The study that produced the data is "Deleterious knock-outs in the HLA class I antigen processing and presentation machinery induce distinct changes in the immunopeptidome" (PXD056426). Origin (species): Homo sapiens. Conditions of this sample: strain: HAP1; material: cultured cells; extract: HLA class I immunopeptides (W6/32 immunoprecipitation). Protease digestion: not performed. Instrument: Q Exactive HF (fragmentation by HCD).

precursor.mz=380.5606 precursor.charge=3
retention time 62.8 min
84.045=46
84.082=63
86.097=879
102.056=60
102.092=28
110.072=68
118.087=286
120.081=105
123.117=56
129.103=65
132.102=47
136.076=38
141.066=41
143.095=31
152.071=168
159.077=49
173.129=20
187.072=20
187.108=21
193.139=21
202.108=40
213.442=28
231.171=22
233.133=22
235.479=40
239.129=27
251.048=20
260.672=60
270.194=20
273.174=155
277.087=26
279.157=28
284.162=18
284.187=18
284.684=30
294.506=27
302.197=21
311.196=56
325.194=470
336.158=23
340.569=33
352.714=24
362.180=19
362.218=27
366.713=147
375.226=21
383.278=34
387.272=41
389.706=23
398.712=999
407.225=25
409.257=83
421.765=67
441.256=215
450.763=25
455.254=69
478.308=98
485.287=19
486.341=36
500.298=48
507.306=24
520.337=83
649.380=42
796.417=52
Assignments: 118.087 (y1); 231.171 (y2); 270.194 (b2); 383.278 (b3); 520.337 (b4); 260.672 (b4^2); 649.380 (b5); 325.194 (b5^2); 796.417 (b6); 398.712 (b6^2); 455.254 (b7^2); 389.706 (b6-18^2); 277.087 (int. EM(ox)); 84.045 (imm. E-18); 86.097 (imm. L/I); 102.056 (imm. E); 110.072 (imm. H)
Rank 1: RLLHEM(ox)ILV (99%)
Chemical formula: C51H90N14O13S
Theoretical neutral mass: 1138.6533 Da
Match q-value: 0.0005
Protein's organism: Homo sapiens
Residues whose order the peaks leave open: R1-L2